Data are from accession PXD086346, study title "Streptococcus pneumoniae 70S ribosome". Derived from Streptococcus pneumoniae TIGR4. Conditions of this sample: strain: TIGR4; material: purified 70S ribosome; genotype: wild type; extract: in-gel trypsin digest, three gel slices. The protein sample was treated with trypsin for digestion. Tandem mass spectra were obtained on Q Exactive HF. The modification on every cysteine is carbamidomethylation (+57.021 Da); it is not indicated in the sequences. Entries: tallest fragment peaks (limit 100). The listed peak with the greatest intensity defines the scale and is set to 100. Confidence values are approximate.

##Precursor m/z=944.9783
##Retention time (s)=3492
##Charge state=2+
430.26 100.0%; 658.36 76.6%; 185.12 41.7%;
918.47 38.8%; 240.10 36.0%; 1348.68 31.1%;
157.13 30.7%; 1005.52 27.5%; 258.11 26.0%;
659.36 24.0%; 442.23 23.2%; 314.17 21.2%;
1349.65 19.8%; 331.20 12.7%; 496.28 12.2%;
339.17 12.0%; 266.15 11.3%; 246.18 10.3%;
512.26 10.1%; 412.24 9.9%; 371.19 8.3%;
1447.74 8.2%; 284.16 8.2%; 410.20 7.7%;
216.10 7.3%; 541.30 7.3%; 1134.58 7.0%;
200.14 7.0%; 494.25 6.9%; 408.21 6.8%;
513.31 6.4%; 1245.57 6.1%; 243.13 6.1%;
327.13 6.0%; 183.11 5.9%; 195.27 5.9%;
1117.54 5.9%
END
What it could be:
#1 ALEQVSQQSPYPMPSVK, probability 99%
Modified residues: none | Share of listed intensity explained: 67% | Protein match: Penicillin-binding protein 2x (pbpX, P14677) | Protein positions: 626-642 | Protein's organism: Streptococcus pneumoniae | Neutral mass: 1887.942 Da
Explained peaks:
246.18 y2
430.26 y4
658.36 y6
918.47 y8
1005.52 y9
1348.68 y12
1447.74 y13
314.17 b3
442.23 b4
541.30 b5
494.25 y9-18^2
157.13 a2
513.31 a5
240.10 internal EQ-18
258.11 internal EQ
284.16 internal PSV
371.19 internal LEQ